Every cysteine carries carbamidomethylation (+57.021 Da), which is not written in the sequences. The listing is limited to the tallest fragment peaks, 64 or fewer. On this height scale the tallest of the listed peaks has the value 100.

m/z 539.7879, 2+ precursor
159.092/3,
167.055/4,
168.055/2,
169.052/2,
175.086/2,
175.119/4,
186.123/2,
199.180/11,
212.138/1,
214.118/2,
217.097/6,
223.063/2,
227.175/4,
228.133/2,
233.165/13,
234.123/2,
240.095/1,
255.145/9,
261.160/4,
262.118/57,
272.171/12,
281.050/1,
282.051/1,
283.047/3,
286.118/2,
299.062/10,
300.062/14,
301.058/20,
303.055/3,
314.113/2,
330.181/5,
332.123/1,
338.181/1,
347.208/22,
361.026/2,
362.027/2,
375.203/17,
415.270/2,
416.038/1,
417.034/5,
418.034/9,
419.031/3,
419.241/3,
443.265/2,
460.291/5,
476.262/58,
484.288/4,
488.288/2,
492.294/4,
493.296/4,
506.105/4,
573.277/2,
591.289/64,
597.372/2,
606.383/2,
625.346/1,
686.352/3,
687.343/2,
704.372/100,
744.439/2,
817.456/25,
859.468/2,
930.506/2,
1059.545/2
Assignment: GGFILDGFPR, almost certain, 99%
PTMs: none | Theoretical neutral mass: 1077.5607 Da | Observed mass: 1077.561 Da
Peak identities:
704.372 → y6
591.289 → y5
476.262 → y4
262.118 → b3
817.456 → y7
347.208 → a4
375.203 → b4
233.165 → internal FI-28
272.171 → y2
199.180 → internal IL-28
255.145 → y2-17
460.291 → a5
261.160 → internal FI
175.119 → y1
227.175 → internal IL
419.241 → y3
488.288 → b5
234.123 → a3
687.343 → y6-17
573.277 → y5-18

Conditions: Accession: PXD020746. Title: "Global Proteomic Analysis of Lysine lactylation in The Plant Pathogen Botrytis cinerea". Recorded for this sample: organism: Botrytis cinerea; strain: B05.10; material: mycelium; genotype: wild type; medium: YEPD; extract: anti-lactyllysine enriched tryptic peptides. Proteins were digested with trypsin. For these measurements the instrument was Q Exactive HF and fragmentation was done by HCD.